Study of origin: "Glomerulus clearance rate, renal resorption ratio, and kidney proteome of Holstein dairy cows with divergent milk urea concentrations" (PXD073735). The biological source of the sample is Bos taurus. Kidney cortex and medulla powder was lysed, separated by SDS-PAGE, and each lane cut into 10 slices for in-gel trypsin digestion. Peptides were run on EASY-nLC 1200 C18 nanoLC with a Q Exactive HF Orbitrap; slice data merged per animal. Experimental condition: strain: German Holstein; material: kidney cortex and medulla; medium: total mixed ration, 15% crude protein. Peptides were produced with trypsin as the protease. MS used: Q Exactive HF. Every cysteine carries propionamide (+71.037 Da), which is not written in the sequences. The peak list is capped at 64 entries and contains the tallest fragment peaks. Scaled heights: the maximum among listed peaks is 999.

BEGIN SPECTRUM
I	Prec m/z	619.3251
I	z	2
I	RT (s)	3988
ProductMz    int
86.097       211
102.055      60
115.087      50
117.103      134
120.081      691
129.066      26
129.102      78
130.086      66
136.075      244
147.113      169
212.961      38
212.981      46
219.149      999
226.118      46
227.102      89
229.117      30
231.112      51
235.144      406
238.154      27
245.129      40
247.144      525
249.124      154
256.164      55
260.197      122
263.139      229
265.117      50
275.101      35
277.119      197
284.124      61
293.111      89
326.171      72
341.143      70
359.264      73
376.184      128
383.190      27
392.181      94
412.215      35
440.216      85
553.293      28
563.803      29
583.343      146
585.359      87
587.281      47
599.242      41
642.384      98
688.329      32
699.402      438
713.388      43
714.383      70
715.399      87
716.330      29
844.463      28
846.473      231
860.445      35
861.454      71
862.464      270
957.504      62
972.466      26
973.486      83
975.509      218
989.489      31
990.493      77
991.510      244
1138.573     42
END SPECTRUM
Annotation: none
Best candidate: unknown